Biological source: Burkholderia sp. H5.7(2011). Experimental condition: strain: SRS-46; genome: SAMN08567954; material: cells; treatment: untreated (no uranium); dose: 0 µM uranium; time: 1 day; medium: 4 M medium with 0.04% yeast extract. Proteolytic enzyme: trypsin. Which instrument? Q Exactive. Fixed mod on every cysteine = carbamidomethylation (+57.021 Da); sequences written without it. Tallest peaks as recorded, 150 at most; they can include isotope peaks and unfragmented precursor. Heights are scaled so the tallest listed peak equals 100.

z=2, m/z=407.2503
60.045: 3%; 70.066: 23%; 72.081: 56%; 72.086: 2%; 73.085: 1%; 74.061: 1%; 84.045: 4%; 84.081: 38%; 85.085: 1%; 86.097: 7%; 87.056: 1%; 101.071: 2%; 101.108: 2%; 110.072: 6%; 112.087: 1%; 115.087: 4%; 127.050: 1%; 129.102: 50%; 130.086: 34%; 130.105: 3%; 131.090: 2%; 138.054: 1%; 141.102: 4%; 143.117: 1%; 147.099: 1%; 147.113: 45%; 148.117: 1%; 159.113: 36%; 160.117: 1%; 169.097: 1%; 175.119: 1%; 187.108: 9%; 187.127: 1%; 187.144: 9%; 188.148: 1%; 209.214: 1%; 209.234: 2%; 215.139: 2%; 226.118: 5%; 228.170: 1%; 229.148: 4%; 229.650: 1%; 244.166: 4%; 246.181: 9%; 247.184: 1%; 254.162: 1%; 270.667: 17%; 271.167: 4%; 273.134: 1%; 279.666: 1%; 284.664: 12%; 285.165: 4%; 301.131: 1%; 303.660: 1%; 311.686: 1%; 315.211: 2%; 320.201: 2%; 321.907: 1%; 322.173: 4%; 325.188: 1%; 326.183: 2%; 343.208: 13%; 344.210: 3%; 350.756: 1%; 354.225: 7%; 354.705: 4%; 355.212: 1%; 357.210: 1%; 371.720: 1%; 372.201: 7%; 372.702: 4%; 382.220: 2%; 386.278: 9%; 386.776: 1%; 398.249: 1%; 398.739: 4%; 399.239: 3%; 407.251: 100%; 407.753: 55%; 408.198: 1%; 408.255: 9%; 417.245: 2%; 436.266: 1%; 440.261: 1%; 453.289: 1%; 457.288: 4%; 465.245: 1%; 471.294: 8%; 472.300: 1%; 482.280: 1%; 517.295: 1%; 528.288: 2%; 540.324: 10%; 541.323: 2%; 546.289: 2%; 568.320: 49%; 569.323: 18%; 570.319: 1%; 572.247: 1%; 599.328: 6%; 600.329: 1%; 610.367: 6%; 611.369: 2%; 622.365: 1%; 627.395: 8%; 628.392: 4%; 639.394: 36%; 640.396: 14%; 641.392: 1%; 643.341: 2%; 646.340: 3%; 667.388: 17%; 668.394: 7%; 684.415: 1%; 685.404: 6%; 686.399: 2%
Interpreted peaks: 147.113 y1 | 246.181 y2 | 471.294 y4 | 627.395 y5 | 187.108 b2 | 343.208 b3 | 440.261 b4 | 568.320 b5 | 284.664 b5^2+ | 667.388 b6 | 129.102 y1-H2O | 130.086 y1-NH3 | 228.170 y2-H2O | 357.210 y3-NH3 | 610.367 y5-NH3 | 169.097 b2-H2O | 326.183 b3-NH3 | 60.045 a1 | 159.113 a2 | 315.211 a3 | 540.324 a5 | 639.394 a6 | 398.249 p-H2O^2+ | 398.739 p-NH3^2+ | 407.251 p^2+ | 226.118 int. PQ | 254.162 int. RP | 325.188 int. PQV | 382.220 int. RPQ | 70.066 imm(P) | 72.081 imm(V) | 84.045 imm(Q-NH3) | 84.081 imm(K-NH3) | 101.071 imm(Q) | 101.108 imm(K) | 112.087 imm(R-NH3) | 73.085 imm(V) iso1 | 85.085 imm(K-NH3) iso1 | 130.105 y1-H2O iso1 | 131.090 y1-NH3 iso1 | 148.117 y1 iso1 | 160.117 a2 iso1 | 247.184 y2 iso1 | 285.165 b5^2+ iso1 | 344.210 b3 iso1 | 399.239 p-NH3^2+ iso1 | 407.753 p^2+ iso1 | 408.255 p^2+ iso2 | 472.300 y4 iso1 | 541.323 a5 iso1 | 569.323 b5 iso1 | 611.369 y5-NH3 iso1 | 640.396 a6 iso1 | 668.394 b6 iso1
Best hit: SVRPQVK
Reliability: 95%
Calculated mass: 812.4868 Da
Mass error: -1.0 ppm
Matched intensity: 81%
Backbone bonds with an ion: 5 of 6
Order not shown by the fragments: S1-V2